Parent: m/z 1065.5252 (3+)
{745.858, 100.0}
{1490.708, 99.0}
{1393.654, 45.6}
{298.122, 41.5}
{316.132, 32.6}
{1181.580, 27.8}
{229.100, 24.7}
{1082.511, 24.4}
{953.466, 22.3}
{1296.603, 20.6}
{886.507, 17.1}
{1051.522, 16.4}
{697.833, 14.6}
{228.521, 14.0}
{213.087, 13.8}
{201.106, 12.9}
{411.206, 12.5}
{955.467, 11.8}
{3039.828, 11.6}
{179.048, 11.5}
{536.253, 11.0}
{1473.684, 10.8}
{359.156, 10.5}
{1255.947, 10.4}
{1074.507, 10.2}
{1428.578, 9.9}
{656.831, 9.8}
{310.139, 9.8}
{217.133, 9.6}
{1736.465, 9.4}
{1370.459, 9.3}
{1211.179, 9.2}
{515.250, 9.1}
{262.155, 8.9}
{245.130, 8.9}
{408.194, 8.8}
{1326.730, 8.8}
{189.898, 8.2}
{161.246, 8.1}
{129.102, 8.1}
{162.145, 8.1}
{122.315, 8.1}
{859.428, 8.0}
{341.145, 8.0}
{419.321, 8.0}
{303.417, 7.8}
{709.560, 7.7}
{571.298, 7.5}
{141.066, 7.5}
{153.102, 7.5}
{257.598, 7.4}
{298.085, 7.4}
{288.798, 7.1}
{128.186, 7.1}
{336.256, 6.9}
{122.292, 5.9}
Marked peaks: 179.048 y1, 536.253 y4, 953.466 y7, 1082.511 y8, 1181.580 y9, 1296.603 y10, 1393.654 y11, 1490.708 y12, 745.858 y12^2, 359.156 b4, 515.250 b6, 1473.684 y12-NH3, 141.066 b2-H2O, 341.145 b4-H2O, 1074.507 b11-H2O, 201.106 int. PM-CO, 213.087 int. PD, 217.133 int. PF-CO, 229.100 int. PM, 245.130 int. PF, 298.122 int. PMS-H2O, 310.139 int. PPD, 316.132 int. PMS
Peptide: GTEAVGSTFLEAIPMSLPPDVEFNRPFLC[Carbamidomethyl] - 90%
Modifications: carbamidomethylation on C29
Formula: C144H220N34O44S2
Calculated monoisotopic mass: 3193.5464 Da
Mass error: +2.3 ppm
Matched intensity: 65%
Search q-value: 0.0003
From protein: Alpha-1-antiproteinase (SERPINA1, P34955)
Protein positions: 366-394
Protein's organism: Bos taurus
Precursor neutral mass: 3193.554 Da
Order not shown by the fragments: G1-A4, V5-G6, S7-L17, F23-R25, P26-L28

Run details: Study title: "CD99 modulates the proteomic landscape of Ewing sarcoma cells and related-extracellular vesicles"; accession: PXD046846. Material from Homo sapiens was analysed. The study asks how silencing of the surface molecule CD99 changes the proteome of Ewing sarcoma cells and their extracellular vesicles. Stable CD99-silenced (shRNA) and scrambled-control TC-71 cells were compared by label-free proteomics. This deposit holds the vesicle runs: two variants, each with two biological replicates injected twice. The sample: strain: TC-71; material: extracellular vesicles from cell culture medium; health: Ewing sarcoma; medium: IMDM with 10% vesicle-depleted fetal bovine serum; time: 24 h conditioning; extract: RIPA lysate, tryptic digest. The protein sample was treated with trypsin for digestion. The instrument in this experiment was Q Exactive.